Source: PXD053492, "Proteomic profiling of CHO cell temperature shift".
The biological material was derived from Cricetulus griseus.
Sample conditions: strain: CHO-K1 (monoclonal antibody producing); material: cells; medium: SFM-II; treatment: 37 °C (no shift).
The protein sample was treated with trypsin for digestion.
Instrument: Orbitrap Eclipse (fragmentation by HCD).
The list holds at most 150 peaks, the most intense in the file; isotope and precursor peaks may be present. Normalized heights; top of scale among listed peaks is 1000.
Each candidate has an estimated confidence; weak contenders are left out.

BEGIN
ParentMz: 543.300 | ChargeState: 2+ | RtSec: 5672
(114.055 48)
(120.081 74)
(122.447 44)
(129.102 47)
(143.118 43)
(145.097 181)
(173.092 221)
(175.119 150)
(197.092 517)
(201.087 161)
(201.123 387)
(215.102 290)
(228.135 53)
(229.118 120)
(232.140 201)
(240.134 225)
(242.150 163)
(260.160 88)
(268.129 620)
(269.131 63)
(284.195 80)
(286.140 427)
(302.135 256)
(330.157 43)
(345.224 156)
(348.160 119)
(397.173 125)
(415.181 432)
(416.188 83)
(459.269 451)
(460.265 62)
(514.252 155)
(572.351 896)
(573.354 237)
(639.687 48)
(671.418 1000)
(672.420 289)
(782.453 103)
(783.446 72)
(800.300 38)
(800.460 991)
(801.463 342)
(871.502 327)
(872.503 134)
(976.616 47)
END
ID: (+42.01)-ATAEVLNIGR
ID confidence: 0.99
Runners-up: none found
Mods: acetylation on the N-terminus
Molecular formula: C46H80N14O16
Intensity explained: 89%
Cleavages seen: 9 of 9
Observed mass: 1084.585 Da
Fragment ions:
b1: 114.055
internal-TA-CO: 145.097
internal-TA: 173.092
y1: 175.119
b2-H2O: 197.092
internal-AE: 201.087
internal-EV-CO: 201.123
b2: 215.102
internal-LN: 228.135
internal-EV: 229.118
y2: 232.140
b3-H2O: 268.129
b3-H2O M+1: 269.131
b3: 286.140
internal-TAE: 302.135
y3: 345.224
b4-H2O: 397.173
b4: 415.181
b4 M+1: 416.188
y4: 459.269
b5: 514.252
y5: 572.351
y5 M+1: 573.354
y6: 671.418
y6 M+1: 672.420
y7-H2O: 782.453
y7-NH3: 783.446
y7: 800.460
y7 M+1: 801.463
y8: 871.502
y8 M+1: 872.503